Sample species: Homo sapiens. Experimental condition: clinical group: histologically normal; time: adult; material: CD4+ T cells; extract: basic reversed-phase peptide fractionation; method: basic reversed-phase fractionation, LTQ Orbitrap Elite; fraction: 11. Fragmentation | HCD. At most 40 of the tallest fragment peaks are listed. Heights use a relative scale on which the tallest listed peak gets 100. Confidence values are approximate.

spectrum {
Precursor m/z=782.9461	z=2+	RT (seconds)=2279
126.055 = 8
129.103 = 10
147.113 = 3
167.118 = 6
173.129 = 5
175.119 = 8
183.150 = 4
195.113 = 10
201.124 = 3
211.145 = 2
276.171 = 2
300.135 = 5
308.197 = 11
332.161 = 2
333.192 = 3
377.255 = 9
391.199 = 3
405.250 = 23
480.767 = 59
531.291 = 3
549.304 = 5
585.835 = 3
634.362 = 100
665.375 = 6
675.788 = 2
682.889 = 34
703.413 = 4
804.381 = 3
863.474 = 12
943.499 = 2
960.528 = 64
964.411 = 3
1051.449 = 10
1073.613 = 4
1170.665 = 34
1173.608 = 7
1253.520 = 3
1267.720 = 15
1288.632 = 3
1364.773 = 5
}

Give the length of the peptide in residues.
Number of residues: 15.

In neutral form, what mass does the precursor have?
1563.878 Da. Working: subtract the proton mass 1.00728 from the m/z, then multiply by 2.

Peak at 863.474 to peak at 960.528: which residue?
The gap amounts to 97.054; the matching residue is proline (P) at residue mass 97.053.

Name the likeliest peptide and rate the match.
TVPPPLPPTPPQPAR - 99%

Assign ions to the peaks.
ion	m/z
y1	175.119
y6	665.375
y8	863.474
y9	960.528
y9^2+	480.767
y10	1073.613
y11	1170.665
y11^2+	585.835
y12	1267.720
y12^2+	634.362
y13	1364.773
y13^2+	682.889
b2	201.124
y9-17	943.499
a2	173.129
internal PP-28	167.118
internal PL-28	183.150
internal PP	195.113
internal PL	211.145
internal PPL	308.197
internal PPPL	405.250

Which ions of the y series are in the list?
y1, y6, y8, y9, y10, y11, y12 and y13.

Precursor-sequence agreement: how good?
The deviation from the calculated m/z of 782.9459 is +0.2 ppm.